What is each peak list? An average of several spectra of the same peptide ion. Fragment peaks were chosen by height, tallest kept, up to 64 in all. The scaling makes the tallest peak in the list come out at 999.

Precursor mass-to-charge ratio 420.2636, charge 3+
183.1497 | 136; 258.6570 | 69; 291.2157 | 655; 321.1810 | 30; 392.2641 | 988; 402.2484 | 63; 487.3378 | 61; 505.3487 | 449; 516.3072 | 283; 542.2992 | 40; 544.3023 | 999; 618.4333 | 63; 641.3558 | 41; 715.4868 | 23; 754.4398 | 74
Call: [iTRAQ4plex]-WNVPIITK[iTRAQ4plex] - very strong
PTMs: an iTRAQ 4-plex tag on the N-terminus and an iTRAQ 4-plex tag on K8
Formula: C55[13C]6H99N13[15N]2O13
Calculated monoisotopic mass: 1257.7689 Da
Fragment ions: 544.3023 = b3, 392.2641 = y2, 291.2157 = y1, 505.3487 = y3, 516.3072 = a3, 754.4398 = b5, 618.4333 = y4, 487.3378 = y3-H2O, 641.3558 = b4, 715.4868 = y5

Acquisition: This sample is of Plasmodium falciparum origin. The experiment used HCD for fragmentation.